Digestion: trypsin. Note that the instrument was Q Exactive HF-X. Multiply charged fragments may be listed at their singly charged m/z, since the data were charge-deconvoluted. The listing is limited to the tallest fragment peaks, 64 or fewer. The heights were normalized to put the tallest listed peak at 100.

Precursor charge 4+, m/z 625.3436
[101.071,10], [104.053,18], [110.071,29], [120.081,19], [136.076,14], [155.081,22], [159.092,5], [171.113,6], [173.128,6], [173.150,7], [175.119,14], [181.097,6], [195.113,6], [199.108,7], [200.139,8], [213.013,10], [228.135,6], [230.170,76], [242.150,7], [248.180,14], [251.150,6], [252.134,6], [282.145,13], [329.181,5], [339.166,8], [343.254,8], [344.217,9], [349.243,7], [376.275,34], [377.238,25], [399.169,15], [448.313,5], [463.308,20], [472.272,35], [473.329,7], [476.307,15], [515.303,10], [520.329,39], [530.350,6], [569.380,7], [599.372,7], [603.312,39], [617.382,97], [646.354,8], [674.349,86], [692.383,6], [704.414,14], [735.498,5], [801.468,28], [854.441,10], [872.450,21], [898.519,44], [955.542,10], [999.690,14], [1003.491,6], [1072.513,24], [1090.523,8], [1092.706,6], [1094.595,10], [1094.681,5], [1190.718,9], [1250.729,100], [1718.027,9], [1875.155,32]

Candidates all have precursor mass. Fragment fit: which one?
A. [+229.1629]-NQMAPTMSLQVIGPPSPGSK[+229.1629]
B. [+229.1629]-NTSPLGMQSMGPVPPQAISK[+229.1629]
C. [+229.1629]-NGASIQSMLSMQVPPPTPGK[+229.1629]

The answer is A. Matched b and y ion counts: 15 for A, 3 for B and 4 for C.

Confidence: near certain
Annotation:
ion	m/z
y(1)+ +K[+229.1629]	376.275
y(2)+ +S	463.308
y(3)+ +G	520.329
y(4)+ +P	617.382
y(5)+ +S	704.414
y(6)+ +P	801.468
y(7)+ +P	898.519
y(8)+ +G	955.542
b(1)+ +[+229.1629]-N	344.217
b(2)+ +Q	472.272
b(3)+ +M	603.312
b(4)+ +A	674.349
b(6)+ +PT	872.450
b(7)+ +M	1003.491
b(8)+ +S	1090.523
y(4)-H2O+	599.372
b(6)-H2O+	854.441
b(8)-H2O+	1072.513
a(4)+	646.354
internal GP	155.081
internal IG	171.113
internal PT-H2O	181.097
internal PP	195.113
internal PT	199.108
internal QV-CO	200.139
internal QV	228.135
internal LQ	242.150
internal GPP	252.134
internal PPS	282.145
internal SLQ	329.181
internal GPPS	339.166
Imm-Q	101.071
Imm-M	104.053
intact tag	230.170